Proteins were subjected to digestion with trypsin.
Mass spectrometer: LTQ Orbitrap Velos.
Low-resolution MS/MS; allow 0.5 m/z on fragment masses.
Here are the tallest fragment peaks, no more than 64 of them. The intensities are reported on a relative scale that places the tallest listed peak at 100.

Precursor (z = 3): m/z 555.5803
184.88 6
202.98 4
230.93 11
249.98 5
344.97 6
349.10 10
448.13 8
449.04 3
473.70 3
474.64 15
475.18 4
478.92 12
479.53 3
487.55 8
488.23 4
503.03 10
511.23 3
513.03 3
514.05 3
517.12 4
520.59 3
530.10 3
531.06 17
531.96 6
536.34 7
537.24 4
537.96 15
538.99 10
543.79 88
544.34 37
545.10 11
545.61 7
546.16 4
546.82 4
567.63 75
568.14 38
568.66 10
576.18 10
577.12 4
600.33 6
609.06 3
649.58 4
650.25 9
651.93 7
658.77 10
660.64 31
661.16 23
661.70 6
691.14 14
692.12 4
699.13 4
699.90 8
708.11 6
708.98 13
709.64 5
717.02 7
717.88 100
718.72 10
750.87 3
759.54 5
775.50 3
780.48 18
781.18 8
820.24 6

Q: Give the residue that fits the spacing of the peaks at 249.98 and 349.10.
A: Observed 99.12, residue mass 99.07, matched to valine (V).

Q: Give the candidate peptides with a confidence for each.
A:
#1 DDNWGEKEDQVVCK - 99%

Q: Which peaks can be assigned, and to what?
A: y2 = 249.98 | y3 = 349.10 | y4 = 448.13 | y5 = 576.18 | y6 = 691.14 | y7 = 820.24 | y8++ = 474.64 | y10++ = 567.63 | y11++ = 660.64 | y12++ = 717.88 | b2 = 230.93 | b3 = 344.97 | b4 = 531.06 | b8++ = 487.55 | b11++ = 658.77 | b4-H2O = 513.03 | a2 = 202.98 | a4 = 503.03 | b11-NH3++ or b11-H2O++ = 650.25 | y4 isotope = 449.04 | b4 isotope = 531.96 | y5 isotope = 577.12 | y6 isotope = 692.12